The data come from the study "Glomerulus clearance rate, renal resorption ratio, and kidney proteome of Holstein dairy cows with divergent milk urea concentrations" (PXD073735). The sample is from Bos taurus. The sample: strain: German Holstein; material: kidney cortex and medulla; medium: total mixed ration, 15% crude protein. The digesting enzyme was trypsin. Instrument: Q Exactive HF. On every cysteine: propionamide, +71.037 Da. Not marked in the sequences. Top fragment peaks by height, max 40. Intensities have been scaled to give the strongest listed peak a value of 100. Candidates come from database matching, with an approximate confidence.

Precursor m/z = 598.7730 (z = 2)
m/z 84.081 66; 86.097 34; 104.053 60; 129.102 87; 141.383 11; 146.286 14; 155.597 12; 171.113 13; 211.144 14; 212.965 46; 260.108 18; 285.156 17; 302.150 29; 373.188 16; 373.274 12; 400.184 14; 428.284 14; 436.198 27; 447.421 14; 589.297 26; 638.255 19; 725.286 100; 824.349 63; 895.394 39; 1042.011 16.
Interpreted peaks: 436.198 is y3 | 638.255 is y5 | 725.286 is y6 | 824.349 is y7 | 895.394 is y8 | 171.113 is b2 | 302.150 is b3 | 373.188 is b4 | 260.108 is internal GMA | 86.097 is Imm-L/I | 104.053 is Imm-M
Rank 1: LGMAVSSDSCR (firm)
Formula: C46H81N15O18S2 | Calculated mass: 1195.5325 Da | Cleavages seen: 6 of 10 | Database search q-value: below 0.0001